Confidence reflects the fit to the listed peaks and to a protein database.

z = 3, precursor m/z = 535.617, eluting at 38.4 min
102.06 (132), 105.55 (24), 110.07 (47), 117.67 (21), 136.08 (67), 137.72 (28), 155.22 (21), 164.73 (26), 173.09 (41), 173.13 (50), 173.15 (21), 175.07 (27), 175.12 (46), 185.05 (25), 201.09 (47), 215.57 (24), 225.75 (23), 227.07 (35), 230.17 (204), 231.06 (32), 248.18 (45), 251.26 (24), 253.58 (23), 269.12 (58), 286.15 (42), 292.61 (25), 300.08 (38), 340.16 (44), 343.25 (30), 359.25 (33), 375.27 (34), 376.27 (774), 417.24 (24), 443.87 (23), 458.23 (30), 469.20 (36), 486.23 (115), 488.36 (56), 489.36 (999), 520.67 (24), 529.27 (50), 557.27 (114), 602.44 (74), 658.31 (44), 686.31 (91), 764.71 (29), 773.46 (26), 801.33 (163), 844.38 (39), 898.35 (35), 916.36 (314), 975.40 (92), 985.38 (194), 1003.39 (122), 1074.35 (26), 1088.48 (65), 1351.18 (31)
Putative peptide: ERAEAEDDSILK[TMT6plex]
Est. probability: 0.99
Molecular formula: C64[13C]4H114N17[15N]O26 | Calculated mass: 1603.8256 Da | Backbone bonds with an ion: 9 of 11 | Organism: Oryctolagus cuniculus | Order not shown by the fragments: E1-R2, A3-E4
Labelled peaks: 102.06: a1; 173.09: internal AE-28; 201.09: internal AE; 230.17: cleaved tag; 231.06: internal DD; 269.12: b2-17; 286.15: b2; 340.16: b3-17; 359.25: y1-17; 376.27: y1; 458.23: a4; 469.20: b4-17; 486.23: b4; 489.36: y2; 529.27: a5; 557.27: b5; 602.44: y3; 658.31: a6; 686.31: b6; 801.33: b7; 898.35: b8-18; 916.36: b8; 975.40: a9; 985.38: b9-18; 1003.39: b9

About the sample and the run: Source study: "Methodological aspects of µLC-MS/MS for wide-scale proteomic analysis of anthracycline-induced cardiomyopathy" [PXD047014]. This sample is of Oryctolagus cuniculus origin. Recorded for this sample: strain: New Zealand White; material: left ventricular myocardium; tmt channels: daunorubicin-treated and saline control, 3 animals each. For digestion, trypsin was used. How were the spectra acquired? On Q Exactive, using HCD.